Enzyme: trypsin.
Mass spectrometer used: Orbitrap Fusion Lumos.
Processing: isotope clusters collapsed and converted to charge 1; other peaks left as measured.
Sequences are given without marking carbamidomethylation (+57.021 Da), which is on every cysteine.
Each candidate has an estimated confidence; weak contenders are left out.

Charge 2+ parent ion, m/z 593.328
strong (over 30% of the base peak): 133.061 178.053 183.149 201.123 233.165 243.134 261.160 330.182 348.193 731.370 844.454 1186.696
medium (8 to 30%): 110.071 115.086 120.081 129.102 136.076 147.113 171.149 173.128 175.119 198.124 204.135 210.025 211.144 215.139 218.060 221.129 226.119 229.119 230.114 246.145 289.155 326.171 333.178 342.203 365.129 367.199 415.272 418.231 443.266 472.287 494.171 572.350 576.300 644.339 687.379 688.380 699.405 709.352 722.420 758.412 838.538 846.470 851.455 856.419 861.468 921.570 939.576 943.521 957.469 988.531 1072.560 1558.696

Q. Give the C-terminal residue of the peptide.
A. Arginine, written R.

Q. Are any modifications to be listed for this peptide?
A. Nope.

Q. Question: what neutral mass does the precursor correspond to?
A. It is 1184.641 Da, since (m/z − 1.00728) × 2 gives that value.

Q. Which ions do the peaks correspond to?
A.
y1: 175.119
a2: 215.139
b2: 243.134
b3: 342.203
y4: 472.287
y6: 644.339
y7: 731.370
y8: 844.454
y9: 943.521
y10: 1072.560

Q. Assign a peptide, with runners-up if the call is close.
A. LEVLSGDSLPR
P(correct): 99%

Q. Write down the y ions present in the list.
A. y1, y4, y6, y7, y8, y9 and y10.